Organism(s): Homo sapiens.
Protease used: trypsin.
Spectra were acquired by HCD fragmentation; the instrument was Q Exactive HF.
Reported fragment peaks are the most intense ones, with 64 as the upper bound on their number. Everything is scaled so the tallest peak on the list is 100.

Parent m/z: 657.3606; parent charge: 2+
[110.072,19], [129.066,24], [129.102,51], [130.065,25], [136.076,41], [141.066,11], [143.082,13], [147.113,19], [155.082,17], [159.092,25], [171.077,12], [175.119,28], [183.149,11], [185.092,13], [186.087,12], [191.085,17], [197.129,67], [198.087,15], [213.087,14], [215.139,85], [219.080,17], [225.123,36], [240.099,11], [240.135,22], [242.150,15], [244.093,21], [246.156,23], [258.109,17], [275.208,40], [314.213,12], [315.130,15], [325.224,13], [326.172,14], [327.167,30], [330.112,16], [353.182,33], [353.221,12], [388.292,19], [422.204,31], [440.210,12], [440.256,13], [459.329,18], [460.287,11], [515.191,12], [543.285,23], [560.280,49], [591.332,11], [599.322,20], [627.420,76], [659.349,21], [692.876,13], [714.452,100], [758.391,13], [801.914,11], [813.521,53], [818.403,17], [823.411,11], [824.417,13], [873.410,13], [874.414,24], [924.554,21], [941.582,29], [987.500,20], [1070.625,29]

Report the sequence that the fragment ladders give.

Since the precursor at m/z 657.3606 has charge 2+, its neutral mass is 1312.707 Da.

The y-ion series, read from the C-terminus, with a start of 19.018 (water plus a proton):
y1 147.113: +128.095 = K
y2 275.208: +128.095 = K
y3 388.292: +113.084 = L/I
y4 459.329: +71.037 = A
y6 627.420: +168.091 = a gap that could be A + P
y7 714.452: +87.032 = S
y8 813.521: +99.069 = V
y9 941.582: +128.061 = Q
y10 1070.625: +129.043 = E
Beyond the last y ion, up to the whole peptide (MH+): 243.09 = a gap that could be D + Q, or E + N, or G + W

From these steps alone: [gap 243.09]EQVS[gap 168.091]ALKK. Any L could be I.

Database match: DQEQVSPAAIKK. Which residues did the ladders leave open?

The gap of 243.09 is DQ, calculated 243.086.
The gap of 168.091 is PA, calculated 168.090.
Calculated mass 1312.699 Da; observed 1312.707 Da.

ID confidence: secure, 99%
Interpreted peaks: 714.452 y7; 627.420 y6; 813.521 y8; 129.102 y1-H2O; 275.208 y2; 327.167 internal SPAA; 1070.625 y10; 941.582 y9; 240.135 internal PAA; 244.093 b2; 924.554 y9-NH3; 388.292 y3; 147.113 y1; 459.329 y4; 314.213 y6^2; 353.221 internal PAAI; 591.332 y11-NH3^2